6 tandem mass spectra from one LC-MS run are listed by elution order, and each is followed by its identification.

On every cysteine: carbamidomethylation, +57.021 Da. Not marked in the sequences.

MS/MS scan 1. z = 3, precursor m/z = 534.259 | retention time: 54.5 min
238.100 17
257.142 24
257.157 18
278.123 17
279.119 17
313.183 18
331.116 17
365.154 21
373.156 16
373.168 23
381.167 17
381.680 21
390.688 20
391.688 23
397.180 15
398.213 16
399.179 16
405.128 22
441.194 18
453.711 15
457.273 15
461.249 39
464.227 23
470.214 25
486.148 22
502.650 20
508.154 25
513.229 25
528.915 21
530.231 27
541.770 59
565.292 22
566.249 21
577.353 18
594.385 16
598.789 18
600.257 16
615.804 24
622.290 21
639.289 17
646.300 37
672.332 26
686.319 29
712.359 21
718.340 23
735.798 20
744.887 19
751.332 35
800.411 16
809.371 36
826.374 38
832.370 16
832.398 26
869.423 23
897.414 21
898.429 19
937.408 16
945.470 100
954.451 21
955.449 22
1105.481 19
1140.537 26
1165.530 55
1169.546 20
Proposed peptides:
1. WANFHLENAGWQK (confidence 95%)
Order not fixed by the main ion series: W1-A2, N3-F4, N8-G10, W11-K13
Fragment matches:
* 461.249 = y3
* 832.398 = y7
* 945.470 = y8
* 541.770 = y9^2
* 672.332 = y11^2
* 898.429 = b7
* 1140.537 = b10
* 686.319 = y6-NH3
* 441.194 = b7-NH3^2
* 399.179 = int. NFH
* 470.214 = int. ANFH

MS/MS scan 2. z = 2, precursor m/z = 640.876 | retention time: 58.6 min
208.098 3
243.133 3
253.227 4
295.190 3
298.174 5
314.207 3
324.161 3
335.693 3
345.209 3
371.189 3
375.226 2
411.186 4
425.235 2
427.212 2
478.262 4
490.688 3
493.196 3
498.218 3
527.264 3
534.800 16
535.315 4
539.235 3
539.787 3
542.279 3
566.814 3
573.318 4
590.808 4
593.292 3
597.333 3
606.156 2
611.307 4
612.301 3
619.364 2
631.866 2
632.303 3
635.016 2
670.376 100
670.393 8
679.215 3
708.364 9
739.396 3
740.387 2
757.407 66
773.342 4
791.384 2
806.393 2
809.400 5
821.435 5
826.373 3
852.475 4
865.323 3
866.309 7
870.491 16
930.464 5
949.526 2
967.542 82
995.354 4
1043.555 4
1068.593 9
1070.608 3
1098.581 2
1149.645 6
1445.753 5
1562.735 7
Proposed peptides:
1. IVTPLSPPTDLK (confidence 99%)
Order not fixed by the main ion series: I1-V2, P8-T9, D10-K12
Fragment matches:
* 375.226 = y3
* 573.318 = y5
* 670.376 = y6
* 335.693 = y6^2
* 757.407 = y7
* 870.491 = y8
* 967.542 = y9
* 1068.593 = y10
* 534.800 = y10^2
* 314.207 = b3
* 739.396 = y7-H2O
* 740.387 = y7-NH3
* 852.475 = y8-H2O
* 949.526 = y9-H2O
* 1149.645 = y11-H2O
* 631.866 = precursor-H2O^2
* 298.174 = int. VTP
* 411.186 = int. PPTD

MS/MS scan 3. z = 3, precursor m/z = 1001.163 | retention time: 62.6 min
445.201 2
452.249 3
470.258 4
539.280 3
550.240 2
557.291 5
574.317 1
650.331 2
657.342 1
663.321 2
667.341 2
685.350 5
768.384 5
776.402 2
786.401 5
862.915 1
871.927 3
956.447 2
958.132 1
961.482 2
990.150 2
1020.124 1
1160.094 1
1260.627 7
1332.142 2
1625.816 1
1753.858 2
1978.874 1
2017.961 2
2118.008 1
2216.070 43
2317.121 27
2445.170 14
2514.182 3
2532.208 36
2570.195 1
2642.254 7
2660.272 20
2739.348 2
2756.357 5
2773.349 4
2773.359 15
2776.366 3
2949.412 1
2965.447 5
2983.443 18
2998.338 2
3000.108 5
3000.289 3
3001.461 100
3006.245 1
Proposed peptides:
1. EVLQSQTPTTYQHLDPTTGQLLTCNR (confidence 99%)
From protein: Tumor necrosis factor receptor superfamily member 11B (TR11B, B5XE89)
Position in protein: 21-46
Order not fixed by the main ion series: E1-V2, P8-T9, T10-Y11, H13-D15, P16-T18, G19-Q20, T23-R26
Fragment matches:
* 550.240 = y4
* 663.321 = y5
* 776.402 = y6
* 961.482 = y8
* 1260.627 = y11
* 1625.816 = y14
* 1753.858 = y15
* 2017.961 = y17
* 2216.070 = y19
* 2317.121 = y20
* 2445.170 = y21
* 2532.208 = y22
* 2660.272 = y23
* 2773.359 = y24
* 470.258 = b4
* 557.291 = b5
* 685.350 = b6
* 786.401 = b7
* 2514.182 = y22-H2O
* 2642.254 = y23-H2O
* 2756.357 = y24-NH3
* 452.249 = b4-H2O
* 539.280 = b5-H2O
* 667.341 = b6-H2O
* 768.384 = b7-H2O
* 862.915 = b15-NH3^2
* 3001.461 = precursor
* 445.201 = int. QSQT

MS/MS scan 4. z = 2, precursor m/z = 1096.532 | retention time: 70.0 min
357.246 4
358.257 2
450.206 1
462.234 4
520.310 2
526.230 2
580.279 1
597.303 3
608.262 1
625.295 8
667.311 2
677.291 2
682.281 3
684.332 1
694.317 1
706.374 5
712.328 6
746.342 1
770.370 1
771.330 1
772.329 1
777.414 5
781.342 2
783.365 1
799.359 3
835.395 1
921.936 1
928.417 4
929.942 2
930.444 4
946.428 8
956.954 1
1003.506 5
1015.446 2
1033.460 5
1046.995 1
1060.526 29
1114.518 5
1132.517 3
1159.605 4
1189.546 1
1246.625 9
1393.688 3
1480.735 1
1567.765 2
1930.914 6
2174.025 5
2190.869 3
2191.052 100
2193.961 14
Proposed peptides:
1. VYAQYSSFSVGPEAEGYPLK (confidence 99%)
Order not fixed by the main ion series: Y2-A3, P12-E13, E15-G16, P18-K20
Fragment matches:
* 357.246 = y3
* 520.310 = y4
* 706.374 = y6
* 777.414 = y7
* 1003.506 = y9
* 1060.526 = y10
* 1159.605 = y11
* 1246.625 = y12
* 1393.688 = y13
* 1480.735 = y14
* 1567.765 = y15
* 929.942 = y17^2
* 1046.995 = y19^2
* 462.234 = b4
* 625.295 = b5
* 712.328 = b6
* 799.359 = b7
* 946.428 = b8
* 1033.460 = b9
* 1132.517 = b10
* 1189.546 = b11
* 956.954 = y18-NH3^2
* 608.262 = b5-NH3
* 694.317 = b6-H2O
* 781.342 = b7-H2O
* 928.417 = b8-H2O
* 1015.446 = b9-H2O
* 1114.518 = b10-H2O
* 597.303 = a5
* 684.332 = a6
* 526.230 = int. YAQY
* 930.444 = y17^2 13C

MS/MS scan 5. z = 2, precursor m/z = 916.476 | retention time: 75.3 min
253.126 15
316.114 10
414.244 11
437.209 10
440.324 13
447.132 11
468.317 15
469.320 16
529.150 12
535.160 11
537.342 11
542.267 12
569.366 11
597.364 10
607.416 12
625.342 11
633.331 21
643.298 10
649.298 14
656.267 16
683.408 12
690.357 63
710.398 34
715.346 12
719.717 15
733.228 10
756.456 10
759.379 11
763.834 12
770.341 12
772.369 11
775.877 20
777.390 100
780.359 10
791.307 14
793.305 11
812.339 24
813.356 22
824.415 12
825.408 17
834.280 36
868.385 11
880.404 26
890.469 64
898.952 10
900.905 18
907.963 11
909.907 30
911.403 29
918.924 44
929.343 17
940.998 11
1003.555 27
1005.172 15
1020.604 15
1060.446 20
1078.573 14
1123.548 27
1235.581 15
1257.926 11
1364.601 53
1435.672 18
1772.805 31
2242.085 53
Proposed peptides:
1. ALVLAENPLVETEDYR (confidence 90%)
Order not fixed by the main ion series: A1-L2, V3-L4, N7-L9, E11-R16
Fragment matches:
* 812.339 = y6
* 911.403 = y7
* 1235.581 = y10
* 1435.672 = y12
* 824.415 = y14^2
* 468.317 = b5
* 597.364 = b6
* 1020.604 = b10
* 440.324 = a5
* 569.366 = a6
* 907.963 = precursor-NH3^2

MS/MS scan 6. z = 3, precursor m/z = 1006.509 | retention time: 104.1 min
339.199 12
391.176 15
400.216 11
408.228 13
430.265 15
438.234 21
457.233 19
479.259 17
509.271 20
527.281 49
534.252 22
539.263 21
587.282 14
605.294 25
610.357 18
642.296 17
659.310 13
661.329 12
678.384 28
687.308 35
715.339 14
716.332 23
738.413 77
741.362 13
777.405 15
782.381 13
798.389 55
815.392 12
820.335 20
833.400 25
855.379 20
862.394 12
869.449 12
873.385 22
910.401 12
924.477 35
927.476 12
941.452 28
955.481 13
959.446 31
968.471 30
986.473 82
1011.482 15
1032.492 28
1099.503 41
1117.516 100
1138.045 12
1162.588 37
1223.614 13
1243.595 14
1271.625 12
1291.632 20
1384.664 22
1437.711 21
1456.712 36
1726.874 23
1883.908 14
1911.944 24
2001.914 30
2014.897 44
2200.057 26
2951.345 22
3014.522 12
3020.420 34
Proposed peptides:
1. SAPTVACWLMPLQSALQGELADFTVAQL (confidence 90%)
Order not fixed by the main ion series: S1-A6, P11-L16, Q17-G18, E19-D22, F23-T24, V25-L28
Fragment matches:
* 430.265 = y4
* 678.384 = y6
* 1291.632 = y12
* 527.281 = b6
* 687.308 = b7
* 873.385 = b8
* 986.473 = b9
* 1117.516 = b10
* 1726.874 = b16
* 1911.944 = b18
* 438.234 = b5-H2O
* 509.271 = b6-H2O
* 855.379 = b8-H2O
* 968.471 = b9-H2O
* 1099.503 = b10-H2O
* 1437.711 = b13-H2O
* 339.199 = int. PLQ
* 400.216 = int. LQSA
* 610.357 = int. PLQSAL

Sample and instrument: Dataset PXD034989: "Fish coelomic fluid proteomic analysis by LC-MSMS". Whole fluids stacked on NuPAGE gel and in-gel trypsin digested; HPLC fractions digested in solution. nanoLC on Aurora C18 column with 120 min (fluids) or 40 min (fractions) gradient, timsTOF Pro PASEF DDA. Enzyme: trypsin. The spectra were recorded on timsTOF Pro.